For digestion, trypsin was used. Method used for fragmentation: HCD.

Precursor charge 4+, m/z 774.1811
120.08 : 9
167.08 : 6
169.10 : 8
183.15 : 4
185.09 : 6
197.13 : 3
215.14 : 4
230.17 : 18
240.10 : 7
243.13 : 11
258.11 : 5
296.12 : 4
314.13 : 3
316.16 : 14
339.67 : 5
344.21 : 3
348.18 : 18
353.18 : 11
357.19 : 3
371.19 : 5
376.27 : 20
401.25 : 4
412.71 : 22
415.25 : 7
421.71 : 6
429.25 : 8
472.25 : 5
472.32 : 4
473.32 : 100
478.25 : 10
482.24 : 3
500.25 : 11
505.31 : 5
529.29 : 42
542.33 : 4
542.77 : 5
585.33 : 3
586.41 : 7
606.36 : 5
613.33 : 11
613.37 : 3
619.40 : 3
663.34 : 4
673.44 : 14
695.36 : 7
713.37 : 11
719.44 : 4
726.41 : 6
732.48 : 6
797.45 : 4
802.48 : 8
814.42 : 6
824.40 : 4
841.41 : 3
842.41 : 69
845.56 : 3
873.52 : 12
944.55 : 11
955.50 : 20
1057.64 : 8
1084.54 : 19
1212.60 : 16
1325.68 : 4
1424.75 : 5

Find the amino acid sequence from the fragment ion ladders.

Precursor record: m/z 774.1811 | charge 4+ | neutral mass 3092.695 Da.

Stepping through the y ions from the C-terminus, beginning from water plus a proton (19.018):
y1 376.27: +357.25 = K(+229.16)
y2 473.32: +97.05 = P
y3 586.41: +113.09 = L/I
y4 673.44: +87.03 = S
y5 802.48: +129.04 = E
y6 873.52: +71.04 = A
y7 944.55: +71.03 = A
y8 1057.64: +113.09 = L/I
From the last y ion to the whole peptide (MH+): 2036.06 = a gap, left open

For the b series, read from the N-terminus and start from a proton (1.007):
b1 344.21: +343.20 = N with the terminal +229.16
b2 415.25: +71.04 = A
b3 529.29: +114.04 = N
b5 713.37: +184.08 = a mass that would fit P + S
b6 842.41: +129.04 = E
b7 955.50: +113.09 = L/I
b8 1084.54: +129.04 = E
b9 1212.60: +128.06 = Q
b10 1325.68: +113.08 = L/I
b11 1424.75: +99.07 = V

Between the cleavages of b 1424.75 and y 1057.64, by the precursor mass: 612.32 = a gap, left open

So far the sequence reads [TMT6plex]-NAN{184.08}ELEQLV{612.32}LAAESLPK[TMT6plex], with masses in place of the unread parts. Any L could be I.

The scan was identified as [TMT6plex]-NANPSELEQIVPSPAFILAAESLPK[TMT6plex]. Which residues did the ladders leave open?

184.08: PS, 184.085 by calculation
612.32: PSPAFI, 612.327 by calculation
The peptide's calculated mass is 3092.716 Da.

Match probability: 99%
Annotation: 376.27: y1+, 473.32: y2+, 586.41: y3+, 673.44: y4+, 802.48: y5+, 873.52: y6+, 944.55: y7+, 1057.64: y8+, 344.21: b1+, 415.25: b2+, 529.29: b3+, 713.37: b5+, 842.41: b6+, 955.50: b7+, 1084.54: b8+, 1212.60: b9+, 1325.68: b10+, 1424.75: b11+, 695.36: b5-H2O+, 824.40: b6-H2O+, 814.42: a6+, 167.08: internal PS-H2O, 169.10: internal PA, 185.09: internal PS, 197.13: internal VP, 215.14: internal EL-CO, 240.10: internal EQ-H2O, 243.13: internal EL, 258.11: internal EQ, 296.12: internal PSE-H2O, 314.13: internal PSE, 316.16: internal PAF, 353.18: internal PSPA, 371.19: internal LEQ, 429.25: internal PAFI, 500.25: internal PSPAF, 542.33: internal PAFIL, 613.33: internal PSPAFI, 613.37: internal PAFILA, 120.08: imm(F), 230.17: whole tag